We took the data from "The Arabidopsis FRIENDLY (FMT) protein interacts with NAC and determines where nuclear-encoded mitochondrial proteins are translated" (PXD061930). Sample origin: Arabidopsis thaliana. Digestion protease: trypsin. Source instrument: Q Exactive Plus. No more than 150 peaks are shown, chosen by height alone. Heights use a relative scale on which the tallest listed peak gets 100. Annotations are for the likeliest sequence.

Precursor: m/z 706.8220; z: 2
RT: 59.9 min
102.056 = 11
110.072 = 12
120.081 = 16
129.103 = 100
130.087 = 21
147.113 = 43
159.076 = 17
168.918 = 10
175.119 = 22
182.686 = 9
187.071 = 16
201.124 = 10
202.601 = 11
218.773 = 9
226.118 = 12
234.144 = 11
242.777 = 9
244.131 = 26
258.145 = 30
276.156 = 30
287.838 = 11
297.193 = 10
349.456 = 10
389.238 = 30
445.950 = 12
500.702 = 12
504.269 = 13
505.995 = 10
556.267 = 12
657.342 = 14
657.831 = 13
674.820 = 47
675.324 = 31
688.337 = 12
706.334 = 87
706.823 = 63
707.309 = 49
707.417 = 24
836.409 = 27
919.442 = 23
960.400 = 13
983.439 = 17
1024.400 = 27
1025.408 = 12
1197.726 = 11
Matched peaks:
y1: 147.11
y2: 276.16
y3: 389.24
y4: 504.27
y7: 836.41
y8: 983.44
y9(2+): 556.27
b2: 187.07
b9: 1024.40
y1-H2O: 129.10
y1-NH3: 130.09
y2-H2O: 258.15
b9-CH4SO: 960.40
a2: 159.08
prec-CH4SO(2+): 674.82
prec(2+): 706.82
internal-DK: 244.13
E immonium: 102.06
F immonium: 120.08
prec-CH4SO(2+)+i: 675.32
b9+i: 1025.41
Match: DADKM(+15.99)NFADIEK
Conf.: near certain
Mods: oxidation on M5
Formula: C59H93N15O23S
Precursor mass error: +0.4 ppm
Intensity explained: 59%
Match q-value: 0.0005
Neutral mass: 1411.629 Da